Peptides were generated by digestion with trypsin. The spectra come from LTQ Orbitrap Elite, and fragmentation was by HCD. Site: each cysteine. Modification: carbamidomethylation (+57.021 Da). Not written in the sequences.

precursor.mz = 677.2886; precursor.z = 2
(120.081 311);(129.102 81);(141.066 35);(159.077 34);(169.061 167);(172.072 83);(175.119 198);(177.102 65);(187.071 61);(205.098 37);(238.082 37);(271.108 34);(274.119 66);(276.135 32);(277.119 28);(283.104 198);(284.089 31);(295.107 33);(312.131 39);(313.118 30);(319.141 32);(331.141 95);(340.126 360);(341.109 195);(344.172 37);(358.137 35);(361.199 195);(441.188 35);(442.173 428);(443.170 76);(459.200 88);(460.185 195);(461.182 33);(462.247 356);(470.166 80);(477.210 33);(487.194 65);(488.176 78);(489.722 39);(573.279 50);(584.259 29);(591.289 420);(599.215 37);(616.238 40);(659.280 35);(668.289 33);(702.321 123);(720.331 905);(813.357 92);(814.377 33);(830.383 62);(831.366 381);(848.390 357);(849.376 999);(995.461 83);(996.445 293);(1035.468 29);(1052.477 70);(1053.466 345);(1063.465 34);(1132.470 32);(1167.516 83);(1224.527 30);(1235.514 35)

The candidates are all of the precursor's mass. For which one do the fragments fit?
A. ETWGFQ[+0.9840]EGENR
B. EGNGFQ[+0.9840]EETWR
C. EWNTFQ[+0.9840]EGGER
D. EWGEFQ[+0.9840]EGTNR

The answer is B. Matched b and y ions per candidate: 2 for A, 13 for B, 2 for C and 2 for D.

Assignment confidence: probable, 85%
Fragment assignments:
849.376: y6
720.331: y5
591.289: y4
831.366: y6-18
340.126: b4-18
462.247: y3
1053.466: y8
120.081: imm. F
996.445: y7
283.104: b3-18
175.119: y1
341.109: b4-17
361.199: y2
169.061: b2-18
702.321: y5-18
172.072: internal-GN
1167.516: y9
488.176: b5-17
487.194: b5-18
177.102: internal-GF-28
187.071: b2
573.279: y4-18
616.238: b6-18
489.722: y7-18^2+
205.098: internal-GF
344.172: y2-17
358.137: b4
159.077: a2
668.289: prec-18^2+
319.141: internal-NGF
284.089: b3-17
1224.527: y10
584.259: y9^2+
277.119: internal-FQ[+0.9840]